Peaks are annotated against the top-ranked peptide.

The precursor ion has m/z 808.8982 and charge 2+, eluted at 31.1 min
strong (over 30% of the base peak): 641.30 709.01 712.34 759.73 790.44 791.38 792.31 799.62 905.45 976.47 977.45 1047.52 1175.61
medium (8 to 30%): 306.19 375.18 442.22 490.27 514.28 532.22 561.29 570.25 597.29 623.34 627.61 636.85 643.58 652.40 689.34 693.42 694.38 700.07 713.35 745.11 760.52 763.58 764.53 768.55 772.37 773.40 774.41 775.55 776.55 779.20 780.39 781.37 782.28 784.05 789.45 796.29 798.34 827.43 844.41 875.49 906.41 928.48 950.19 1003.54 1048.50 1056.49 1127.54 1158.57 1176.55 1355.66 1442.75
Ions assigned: y3 (375.18) | b4 (442.22) | y4 (490.27) | y5 (561.29) | b5 (570.25) | b6-H2O (623.34) | b6 (641.30) | y12^2 (652.40) | y6 (689.34) | y13^2 (709.01) | b7 (712.34) | b7 M+1 (713.35) | y7-H2O (772.37) | y7 (790.44) | precursor-H2O^2 (799.62) | b8 (827.43) | y8 (905.45) | y8 M+1 (906.41) | b9 (928.48) | y9 (976.47) | y9 M+1 (977.45) | y10 (1047.52) | y10 M+1 (1048.50) | b10 (1056.49) | b11 (1127.54) | y11-NH3 (1158.57) | y11 (1175.61) | y11 M+1 (1176.55) | b13 (1355.66) | b14 (1442.75)
Sequence: AELQQAADTQADLSR (prob. 0.99)
Calculated monoisotopic mass: 1615.7802 Da | Matched intensity: 58% | Cleavages seen: 13 of 14 | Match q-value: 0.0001 | Species: Chlamydomonas reinhardtii | Observed mass: 1615.782 Da | Order not fixed by the main ion series: A1-E2

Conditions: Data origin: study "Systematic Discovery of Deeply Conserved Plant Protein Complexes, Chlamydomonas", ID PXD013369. Species of origin: Chlamydomonas reinhardtii. Recorded for this sample: run type: fraction series; material: whole cells; fraction: 50. Proteins were subjected to digestion with trypsin. Tandem mass spectra were obtained by CID. Fragment masses are of low resolution, good to about 0.5 m/z.